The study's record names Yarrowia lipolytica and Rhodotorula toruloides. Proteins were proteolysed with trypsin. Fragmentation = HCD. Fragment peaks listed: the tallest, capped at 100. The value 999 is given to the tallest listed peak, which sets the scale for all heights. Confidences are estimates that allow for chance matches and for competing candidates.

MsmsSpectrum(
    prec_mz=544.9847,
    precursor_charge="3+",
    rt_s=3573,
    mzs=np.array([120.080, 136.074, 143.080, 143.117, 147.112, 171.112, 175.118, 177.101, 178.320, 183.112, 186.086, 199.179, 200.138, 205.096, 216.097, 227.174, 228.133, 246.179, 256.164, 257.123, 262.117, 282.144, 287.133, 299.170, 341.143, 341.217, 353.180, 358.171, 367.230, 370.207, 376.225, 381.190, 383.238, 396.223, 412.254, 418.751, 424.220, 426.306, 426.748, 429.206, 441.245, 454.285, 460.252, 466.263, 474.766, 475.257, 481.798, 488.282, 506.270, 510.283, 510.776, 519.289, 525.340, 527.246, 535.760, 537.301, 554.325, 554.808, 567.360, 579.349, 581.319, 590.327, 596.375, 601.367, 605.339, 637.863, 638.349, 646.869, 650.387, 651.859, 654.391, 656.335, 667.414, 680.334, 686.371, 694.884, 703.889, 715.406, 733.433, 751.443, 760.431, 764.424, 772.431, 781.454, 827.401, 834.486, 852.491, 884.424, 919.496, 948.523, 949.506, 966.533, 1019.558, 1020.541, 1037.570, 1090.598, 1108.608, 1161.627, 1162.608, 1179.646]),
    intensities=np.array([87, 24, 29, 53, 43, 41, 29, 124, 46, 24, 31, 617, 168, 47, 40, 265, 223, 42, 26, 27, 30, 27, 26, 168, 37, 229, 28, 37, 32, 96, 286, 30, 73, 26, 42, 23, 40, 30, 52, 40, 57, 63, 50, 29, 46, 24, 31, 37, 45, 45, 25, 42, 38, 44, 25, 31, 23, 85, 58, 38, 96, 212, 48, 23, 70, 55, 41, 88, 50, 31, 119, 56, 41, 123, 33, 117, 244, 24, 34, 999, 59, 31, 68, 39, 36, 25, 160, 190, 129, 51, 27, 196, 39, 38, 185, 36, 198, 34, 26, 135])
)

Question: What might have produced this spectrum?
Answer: LLNLAAANTPSLAHVK
Estimated confidence: 99%

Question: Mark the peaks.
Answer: y7 751.443; a2 199.179; y7 2+ 376.225; b2 227.174; y14 2+ 703.889; b3 341.217; internal-LN 228.133; y12 2+ 590.327; y11 1108.608; y9 966.533; y10 1037.570; internal-NLA 299.170; internal-LN-CO 200.138; y8 852.491; y12 1179.646; y6 654.391; y14-H2O 2+ 694.884; internal-NLAA 370.207; y12-H2O 2+ 581.319; y13 2+ 646.869; y11 2+ 554.808; y3 383.238; internal-PSLAHV 605.339; y15 2+ 760.431; y5 567.360; y13-H2O 2+ 637.863; y8 2+ 426.748; y9-H2O 948.523; b7-NH3 650.387; b6 596.375; y9-H2O 2+ 474.766; internal-PSLAH 506.270; y10-H2O 2+ 510.283; y1 147.112; y2 246.179; internal-LNLA 412.254; y10 2+ 519.289; y13-NH3 2+ 638.349; b7 667.414; internal-NT 216.097; b8 781.454; y10-H2O 1019.558; y10-NH3 1020.541; b6-NH3 579.349; b5 525.340; internal-AANT 358.171; y11-H2O 1090.598; y12-H2O 1161.627; y7-H2O 733.433; internal-AN 186.086; b8-NH3 764.424; internal-AA 143.080; y9-NH3 949.506; internal-AAN 257.123; internal-ANT 287.133; internal-LAA 256.164; y12-NH3 1162.608; y8-H2O 834.486; y10-NH3 2+ 510.776; y9-NH3 2+ 475.257

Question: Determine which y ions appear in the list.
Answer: y1, y2, y3, y5, y6, y7, y8, y9, y10, y11, y12, y13, y14 and y15.

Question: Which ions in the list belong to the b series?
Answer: b2, b3, b5, b6, b7 and b8.

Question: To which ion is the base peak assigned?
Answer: m/z: 751.443 | Ion: y7 | Description: the last 7 residues (PSLAHVK), charge 1+

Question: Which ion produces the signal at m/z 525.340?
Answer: The signal at m/z 525.340 corresponds to b5, namely the first 5 residues (LLNLA), charge 1+.